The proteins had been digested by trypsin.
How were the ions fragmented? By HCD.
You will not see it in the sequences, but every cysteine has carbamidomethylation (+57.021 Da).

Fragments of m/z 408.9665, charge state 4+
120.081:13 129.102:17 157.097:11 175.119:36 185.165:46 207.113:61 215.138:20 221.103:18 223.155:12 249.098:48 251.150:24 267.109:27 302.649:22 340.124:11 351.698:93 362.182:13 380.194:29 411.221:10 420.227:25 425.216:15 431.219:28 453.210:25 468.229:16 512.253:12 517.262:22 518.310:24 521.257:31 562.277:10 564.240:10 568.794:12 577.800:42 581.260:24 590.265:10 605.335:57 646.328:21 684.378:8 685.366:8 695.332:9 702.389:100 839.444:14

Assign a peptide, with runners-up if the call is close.
1. VIEHLSDHPSSQKR, probability 0.99

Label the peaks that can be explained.
- 175.119: y_1 +R
- 518.310: y_4 +SQK
- 605.335: y_5 +S
- 702.389: y_6 +P
- 351.698: y_6^2+
- 839.444: y_7 +H
- 420.227: y_7^2+
- 521.257: y_9^2+ +SD
- 577.800: y_10^2+ +L
- 646.328: y_11^2+ +H
- 431.219: y_11^3+
- 684.378: y_6-18
- 685.366: y_6-17
- 411.221: y_7-18^2+
- 512.253: y_9-18^2+
- 568.794: y_10-18^2+
- 185.165: a_2
- 223.155: internal HL-28
- 249.098: internal EH-18
- 251.150: internal HL
- 267.109: internal EH
- 340.124: internal SDH
- 362.182: internal IEH-18
- 380.194: internal IEH
- 453.210: internal HLSD

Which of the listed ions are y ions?
y1, y4, y5, y6, y7, y9, y10 and y11.

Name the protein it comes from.
Vacuolar protein sorting associated protein 45 (EmuJ_001073000, A0A068YEQ9), residues 421 to 434.